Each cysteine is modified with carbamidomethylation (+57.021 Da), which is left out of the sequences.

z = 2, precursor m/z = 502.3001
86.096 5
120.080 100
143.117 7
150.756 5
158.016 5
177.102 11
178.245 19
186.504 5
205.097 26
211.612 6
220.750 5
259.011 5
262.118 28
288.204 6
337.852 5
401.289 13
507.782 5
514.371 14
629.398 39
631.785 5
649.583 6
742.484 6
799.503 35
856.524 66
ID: FGGLDLLRL
Posterior probability: 99%
Not ruled out: -
Molecular formula: C47H78N12O12; Precursor mass error: -0.6 ppm; Neutral mass: 1002.586 Da; Cleavage: one end was not made by the enzyme
Marked peaks: 86.096 immonium L/I; 120.080 immonium F; 177.102 a2; 205.097 b2; 262.118 b3; 288.204 y2; 401.289 y3; 514.371 y4; 629.398 y5; 742.484 y6; 799.503 y7; 856.524 y8

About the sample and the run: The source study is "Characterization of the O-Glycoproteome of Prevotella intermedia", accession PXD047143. The sample analysed here came from Prevotella intermedia ATCC 25611 = DSM 20706. The sample: strain: ATCC 25611. Cleaved with trypsin. These spectra were measured on Orbitrap Fusion Lumos.